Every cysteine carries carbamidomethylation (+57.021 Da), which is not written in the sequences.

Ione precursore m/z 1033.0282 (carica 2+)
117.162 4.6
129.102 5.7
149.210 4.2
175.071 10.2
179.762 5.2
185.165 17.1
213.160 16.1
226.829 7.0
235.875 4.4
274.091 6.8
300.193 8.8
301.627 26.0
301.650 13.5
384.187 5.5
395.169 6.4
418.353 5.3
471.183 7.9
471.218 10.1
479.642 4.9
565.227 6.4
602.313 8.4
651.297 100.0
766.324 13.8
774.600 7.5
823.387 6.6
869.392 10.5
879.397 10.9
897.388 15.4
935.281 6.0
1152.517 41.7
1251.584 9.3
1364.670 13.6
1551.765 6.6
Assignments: 129.10 y(1)-H2O; 175.07 int. SS; 185.17 a(2); 213.16 b(2); 300.19 b(3); 602.31 b(6); 651.30 y(5); 766.32 y(6); 1152.52 y(9); 1251.58 y(10); 1364.67 y(11)
Possible identities: {"VISSQSVLVSWIDPDYEK": "99%"}
Modified residues: none; Elemental formula: C94H145N21O31; Monoisotopic mass: 2064.0415 Da; Precursor error: +0.2 ppm; Explained intensity: 57%; Backbone bonds with an ion: 8 of 17; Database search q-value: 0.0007; Source protein: Fibronectin type III domain-containing protein 1 (fndc1.L, A0A1L8G7K9); Location: 152-169; Protein's organism: Xenopus laevis; Stretches of unproven order: V1-I2, S4-S6, S10-I12, P14-K18

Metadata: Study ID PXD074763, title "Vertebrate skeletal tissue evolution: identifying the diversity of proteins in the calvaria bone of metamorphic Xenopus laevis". The specimen is from Xenopus laevis. Recorded for this sample: material: calvaria bone (frontoparietal); time: stage NF60 (metamorphic tadpole). Digestion protease: trypsin. Measurements were performed with Q Exactive HF-X as the instrument. Processing: isotope clusters collapsed and converted to charge 1; other peaks left as measured.